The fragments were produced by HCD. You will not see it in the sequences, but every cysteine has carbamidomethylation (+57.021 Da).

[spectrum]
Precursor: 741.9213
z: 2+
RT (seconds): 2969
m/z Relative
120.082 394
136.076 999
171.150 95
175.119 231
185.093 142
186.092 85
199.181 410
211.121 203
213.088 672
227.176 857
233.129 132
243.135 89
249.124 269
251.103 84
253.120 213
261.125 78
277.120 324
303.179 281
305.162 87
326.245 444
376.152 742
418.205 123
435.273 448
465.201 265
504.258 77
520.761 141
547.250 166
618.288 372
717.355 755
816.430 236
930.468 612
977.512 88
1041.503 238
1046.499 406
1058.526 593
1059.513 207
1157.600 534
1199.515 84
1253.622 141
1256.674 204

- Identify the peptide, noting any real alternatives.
  LLVVQNVVAEDAGR
Confidence in the match: secure, 99%
Not ruled out: n/a

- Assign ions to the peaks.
  175.119 = y1, 199.181 = a2, 227.176 = b2, 303.179 = y3, 326.245 = b3, 418.205 = y4, 520.761 = y10-H2O++, 547.250 = y5, 618.288 = y6, 717.355 = y7, 816.430 = y8, 930.468 = y9, 1041.503 = y10-NH3, 1058.526 = y10, 1157.600 = y11, 1256.674 = y12

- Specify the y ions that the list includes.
  y1, y3, y4, y5, y6, y7, y8, y9, y10, y11 and y12.

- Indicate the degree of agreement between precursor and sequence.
  The m/z should be 741.9174 in theory, so the error is +5.3 ppm.